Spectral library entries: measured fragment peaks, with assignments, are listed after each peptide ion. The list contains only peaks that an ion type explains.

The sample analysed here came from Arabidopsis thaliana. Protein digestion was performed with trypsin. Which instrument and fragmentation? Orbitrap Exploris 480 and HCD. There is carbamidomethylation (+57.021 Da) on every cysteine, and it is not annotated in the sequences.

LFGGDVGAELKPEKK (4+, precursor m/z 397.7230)
    (129.102 : 100) <y1-H2O>
    (120.080 : 70) <immonium F>
    (501.302 : 53) <y4>
    (233.164 : 51) <a2>
    (490.229 : 31) <b5>
    (147.112 : 30) <y1>
    (261.159 : 26) <b2>
    (500.295 : 26) <y9^2+>
    (129.065 : 25) <int(GA)>
    (275.207 : 23) <y2>
    (258.108 : 21) <int(GAE)>
    (427.259 : 20) <y7-H2O^2+>
    (377.144 : 18) <int(FGGD)>
    (130.086 : 18) <y1-NH3>
    (355.197 : 17) <int(KPE)>
    (629.396 : 14) <y5>
    (242.186 : 11) <int(LK)>
    (742.482 : 11) <y6>
    (471.786 : 10) <y8^2+>
    (201.087 : 8) <int(AE)>
    (436.265 : 8) <y7^2+>
    (483.291 : 8) <y4-H2O>
    (227.103 : 8) <int(PE)>
    (371.744 : 7) <y6^2+>
    (230.077 : 7) <int(GGD)>
    (462.237 : 5) <a5>
Match confidence: almost certain, 99%

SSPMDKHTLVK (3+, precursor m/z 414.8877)
    (129.102 : 100) <y1-H2O>
    (147.076 : 84) <a2>
    (147.112 : 56) <y1>
    (130.086 : 41) <y1-NH3>
    (175.071 : 35) <b2>
    (534.796 : 26) <y9^2+>
    (486.279 : 22) <y8^2+>
    (356.866 : 21) <y9^3+>
    (460.314 : 11) <y4>
    (840.497 : 11) <y7>
    (246.181 : 11) <y2>
Match confidence: almost certain, 99%

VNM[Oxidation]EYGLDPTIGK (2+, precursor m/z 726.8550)
    (515.318 : 100) <y5>
    (136.075 : 55) <immonium Y>
    (800.450 : 47) <y8>
    (204.134 : 40) <y2>
    (963.518 : 38) <y9>
    (129.102 : 22) <y1-H2O>
    (317.218 : 21) <y3>
    (214.119 : 20) <b2>
    (147.112 : 18) <y1>
    (1092.550 : 17) <y10>
    (630.344 : 16) <y6>
    (262.085 : 16) <int(NM[Oxidation])>
    (277.086 : 13) <int(M[Oxidation]E)>
    (361.154 : 12) <b3>
    (391.130 : 11) <int(NM[Oxidation]E)>
    (130.086 : 9) <y1-NH3>
    (473.170 : 9) <b4-NH3>
    (490.196 : 8) <b4>
    (186.124 : 8) <a2>
    (344.126 : 7) <b3-NH3>
    (497.310 : 7) <y5-H2O>
Match confidence: almost certain, 99%